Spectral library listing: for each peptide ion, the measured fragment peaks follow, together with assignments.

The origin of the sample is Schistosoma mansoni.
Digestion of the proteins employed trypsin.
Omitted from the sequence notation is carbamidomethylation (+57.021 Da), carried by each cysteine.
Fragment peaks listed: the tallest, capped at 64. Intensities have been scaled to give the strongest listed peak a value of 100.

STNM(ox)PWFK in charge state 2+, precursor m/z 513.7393
(72.082,8)
(74.061,9) [T immonium]
(80.496,4)
(84.045,7)
(84.082,28) [K-NH3 immonium]
(86.097,90)
(87.056,33) [N immonium]
(98.060,15)
(101.072,4)
(102.056,4)
(104.053,4) [M immonium]
(110.072,9)
(116.071,47)
(120.081,12) [F immonium]
(125.071,4)
(129.102,27) [y1-H2O]
(130.086,24) [y1-NH3]
(136.076,6)
(143.082,34)
(147.113,33) [y1]
(159.092,4) [W immonium]
(161.092,34) [a2]
(170.093,7)
(171.077,14) [b2-H2O]
(173.128,9)
(175.119,5)
(181.061,8)
(183.113,5)
(189.087,18) [b2]
(199.163,3)
(199.181,9)
(201.124,7)
(203.103,8)
(226.082,5)
(228.135,3)
(231.098,5)
(256.144,12)
(262.085,14)
(275.135,3) [a3]
(276.171,6) [y2-H2O]
(284.139,30)
(285.120,4) [b3-H2O]
(294.181,39) [y2]
(303.130,10) [b3]
(307.145,10)
(340.162,10)
(373.219,6)
(398.705,3)
(431.206,11) [internal PWF]
(450.166,6) [b4]
(480.261,13) [y3]
(567.299,7)
(577.313,100) [y4]
(599.352,31)
(660.352,10) [y5-CH4SO]
(713.395,10)
(724.349,17) [y5]
(738.409,3)
(757.366,8)
(774.393,33) [y6-CH4SO]
(821.369,3) [y6-NH3]
(826.475,6)
(838.393,20) [y6]
(884.825,3)
Conf.: confident, 99%

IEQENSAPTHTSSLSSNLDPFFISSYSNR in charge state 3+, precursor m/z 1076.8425
(228.134,1) [internal NL]
(240.098,3) [internal EQ-H2O]
(241.082,1)
(243.134,3) [b2]
(244.093,1) [internal EN]
(245.128,6) [internal PF]
(258.109,3) [internal EQ]
(275.103,1)
(292.129,7)
(343.162,1) [internal NLD]
(360.154,1) [internal DPF]
(371.192,3) [b3]
(372.151,1) [internal QEN]
(376.194,2) [y3]
(392.197,4) [internal PFF]
(500.235,2) [b4]
(517.225,1)
(539.257,3) [y4]
(593.268,1)
(626.288,6) [y5]
(634.367,5)
(706.350,1)
(713.322,27) [y6]
(755.327,1) [b7-NH3]
(811.397,1)
(826.405,19) [y7]
(973.473,21) [y8]
(979.480,1)
(1012.469,1)
(1107.513,2) [b10]
(1120.541,10) [y9]
(1125.544,2)
(1180.558,5) [y21 2+]
(1199.589,2) [y10-H2O]
(1200.580,3)
(1217.596,100) [y10]
(1223.550,3)
(1240.580,9)
(1293.642,2)
(1295.618,1)
(1311.611,1)
(1332.620,23) [y11]
(1364.613,1) [b13-H2O]
(1382.622,2) [b13]
(1398.666,2)
(1430.703,3)
(1432.700,1)
(1445.698,4) [y12]
(1477.688,2) [b14-H2O]
(1495.690,4) [b14]
(1512.687,3)
(1559.740,1) [y13]
(1568.763,2)
(1646.780,2) [y14]
(1733.802,5) [y15]
(1783.798,2) [b17]
(1897.826,1)
(1993.901,1) [b19-H2O]
(2010.928,3)
(2011.912,5) [b19]
(2019.951,1)
Conf.: confident, 99%

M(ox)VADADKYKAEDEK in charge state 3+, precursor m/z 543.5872
(120.081,10)
(127.086,7)
(129.102,100) [y1-H2O]
(130.086,24) [y1-NH3]
(136.076,20) [Y immonium]
(147.113,29) [y1]
(149.023,10)
(155.118,30)
(159.076,6) [internal AD-CO]
(173.128,6)
(175.119,14)
(181.097,6)
(183.112,9) [b2-CH4SO]
(187.071,11) [internal AD]
(197.129,4)
(199.107,9)
(201.123,7)
(219.116,53) [a2]
(223.107,35)
(226.118,14)
(240.134,13)
(244.129,8) [internal DK]
(247.110,8) [b2]
(251.102,6)
(251.149,5)
(258.144,48) [y2-H2O]
(276.155,27) [y2]
(292.166,5) [internal KY]
(315.166,5) [internal ADK]
(365.191,5)
(373.134,6) [internal ADAD]
(376.195,7)
(391.180,9) [y3]
(431.258,10)
(444.208,6) [internal KAED]
(478.231,8) [internal ADKY]
(482.187,8)
(489.277,13)
(503.208,12)
(520.221,6) [y4]
(573.256,6) [y5-H2O]
(579.324,5)
(591.262,29) [y5]
(593.263,5)
(618.319,6)
(633.310,6)
(651.316,5)
(664.293,9)
(694.352,7)
(701.344,6) [y6-H2O]
(712.399,7)
(719.357,20) [y6]
(734.331,5)
(735.348,11)
(736.331,7)
(773.370,7)
(834.399,11)
(864.409,5) [y7-H2O]
(882.416,19) [y7]
(1010.506,7) [y8]
(1196.575,11) [y10]
(1294.594,5) [y11-NH3]
(1311.607,7) [y11]
(1382.639,20) [y12]
Conf.: confident, 99%

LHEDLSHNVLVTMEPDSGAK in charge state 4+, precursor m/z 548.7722
(157.096,5)
(166.061,6)
(175.119,10)
(185.092,4)
(185.165,8)
(187.072,6)
(197.129,4)
(205.101,4)
(213.088,6)
(223.156,3) [a2]
(233.096,3)
(234.124,9)
(242.151,9)
(251.150,33) [b2]
(254.150,14)
(261.091,3)
(275.172,9) [y3]
(282.146,9)
(299.172,7)
(300.119,6) [internal PDS]
(300.156,3)
(362.204,44) [y4]
(380.194,3) [b3]
(382.209,3)
(385.256,3)
(395.127,7)
(395.159,3)
(400.184,6)
(410.205,11)
(427.303,3)
(428.179,12) [internal PDSGA]
(428.215,2)
(442.277,41)
(446.189,3)
(450.165,3)
(467.219,2)
(473.724,9) [b8 2+]
(477.230,15) [y5]
(523.256,14) [b9 2+]
(556.272,3) [y6-H2O]
(557.304,62)
(574.284,100) [y6]
(647.270,4)
(670.389,37)
(685.317,15) [y7-H2O]
(696.296,3)
(703.330,9) [y7]
(767.372,3)
(781.420,13)
(795.364,11)
(798.447,28)
(835.371,3)
(890.437,4)
(908.450,4)
(1007.525,3)
(1045.508,15) [b9]
(1063.512,3)
(1090.557,3)
(1158.590,11) [b10]
(1215.224,3)
(1215.405,3)
(1293.993,3)
(1340.686,4) [b12-H2O]
(1580.634,29)
Conf.: confident, 99%